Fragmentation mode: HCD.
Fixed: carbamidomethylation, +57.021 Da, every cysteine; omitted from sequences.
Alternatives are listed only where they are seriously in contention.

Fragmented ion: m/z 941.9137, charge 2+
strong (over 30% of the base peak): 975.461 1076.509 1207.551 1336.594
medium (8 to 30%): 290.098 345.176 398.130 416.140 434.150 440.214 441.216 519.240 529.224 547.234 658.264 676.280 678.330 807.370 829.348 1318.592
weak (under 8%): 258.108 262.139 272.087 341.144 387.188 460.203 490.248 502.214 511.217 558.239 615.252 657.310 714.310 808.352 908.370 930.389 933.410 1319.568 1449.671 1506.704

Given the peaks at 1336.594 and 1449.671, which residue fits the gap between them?
They sit 113.077 apart, and that matches leucine or isoleucine (L/I) (residue mass 113.084).

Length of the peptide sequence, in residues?
18 amino acid residues.

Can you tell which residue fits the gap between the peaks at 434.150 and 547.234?
That is a gap of 113.084, so it matches leucine or isoleucine (L/I) (residue mass 113.084).

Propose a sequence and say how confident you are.
SSDSGIEMTPAESTEVN[Deamidated]K [0.99]

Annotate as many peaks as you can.
y(2): 262.139
b(3)-H2O: 272.087
b(3): 290.098
internal-SGIE: 387.188
b(5)-H2O: 416.140
b(5): 434.150
y(4): 490.248
a(6): 519.240
b(6)-H2O: 529.224
b(6): 547.234
b(7)-H2O: 658.264
b(7): 676.280
y(6): 678.330
y(7): 807.370
b(9): 908.370
p-NH3²⁺: 933.410
y(9): 975.461
y(10): 1076.509
y(11): 1207.551
y(12)-H2O: 1318.592
y(12)-NH3: 1319.568
y(12): 1336.594
y(13): 1449.671
y(14): 1506.704

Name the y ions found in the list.
y2, y4, y6, y7, y9, y10, y11, y12, y13 and y14.

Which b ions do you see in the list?
b3, b5, b6, b7 and b9.